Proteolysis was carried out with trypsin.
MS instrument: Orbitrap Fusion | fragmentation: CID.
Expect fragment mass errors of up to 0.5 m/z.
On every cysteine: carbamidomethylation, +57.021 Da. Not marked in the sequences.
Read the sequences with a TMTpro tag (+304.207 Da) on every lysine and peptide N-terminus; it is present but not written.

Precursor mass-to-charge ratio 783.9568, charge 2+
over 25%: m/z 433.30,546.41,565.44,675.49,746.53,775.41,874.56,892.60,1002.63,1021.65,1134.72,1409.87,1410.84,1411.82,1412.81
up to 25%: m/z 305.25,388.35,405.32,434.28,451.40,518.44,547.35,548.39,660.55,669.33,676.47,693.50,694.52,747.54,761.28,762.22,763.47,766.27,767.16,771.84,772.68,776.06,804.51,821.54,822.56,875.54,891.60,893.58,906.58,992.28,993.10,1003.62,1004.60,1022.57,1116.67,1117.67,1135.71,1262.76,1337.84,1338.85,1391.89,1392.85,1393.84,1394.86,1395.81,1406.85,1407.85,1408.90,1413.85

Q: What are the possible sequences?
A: {"QIEAQQNK": "high"}

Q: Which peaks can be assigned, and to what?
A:
prec-H2O^2 775.41
b3 675.49
y7 1134.72
y5 892.60
b1 433.30
y6 1021.65
b5 874.56
y2 565.44
b2 546.41
b4 746.53
b6 1002.63
b7 1116.67
y3 693.50
y1 451.40
y7 13C 1135.71
y4 821.54
y5 13C 893.58
y6 13C 1022.57
y4-NH3 804.51
a2 518.44
a1 405.32
b4 13C 747.54
y4 13C 822.56
y3 13C 694.52

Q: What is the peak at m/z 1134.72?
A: The ion y7 gives the peak at m/z 1134.72; it corresponds to the last 7 residues (IEAQQNK), charge 1+.

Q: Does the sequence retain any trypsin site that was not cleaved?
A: Missed sites: 0.

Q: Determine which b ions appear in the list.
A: b1, b2, b3, b4, b5, b6 and b7.

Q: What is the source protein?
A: RNA polymerase II-associated protein 3 (RPAP3, Q9H6T3), residues 272 to 279.